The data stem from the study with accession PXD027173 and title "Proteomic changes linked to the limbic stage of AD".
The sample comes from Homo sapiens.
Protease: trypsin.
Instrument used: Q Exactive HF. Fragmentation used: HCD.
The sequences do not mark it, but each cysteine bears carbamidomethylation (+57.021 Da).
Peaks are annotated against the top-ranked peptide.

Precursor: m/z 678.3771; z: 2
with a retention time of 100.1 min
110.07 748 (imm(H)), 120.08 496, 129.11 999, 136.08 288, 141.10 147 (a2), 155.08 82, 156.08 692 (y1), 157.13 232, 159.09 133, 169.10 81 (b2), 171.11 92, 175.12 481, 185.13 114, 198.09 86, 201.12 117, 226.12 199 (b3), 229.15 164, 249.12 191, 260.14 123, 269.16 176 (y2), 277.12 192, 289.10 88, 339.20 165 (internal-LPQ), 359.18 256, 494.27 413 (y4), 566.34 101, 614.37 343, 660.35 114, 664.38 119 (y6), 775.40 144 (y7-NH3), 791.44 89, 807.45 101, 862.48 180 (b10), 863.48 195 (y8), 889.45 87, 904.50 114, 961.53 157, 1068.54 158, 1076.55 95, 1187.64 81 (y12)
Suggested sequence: APGPGLAQGLPQLH
Posterior probability: 99%
Molecular formula: C61H98N18O17 | Mass error: +2.9 ppm | Backbone bonds with an ion: 7 of 13 | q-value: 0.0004 | Peptide ends: one end was not made by the enzyme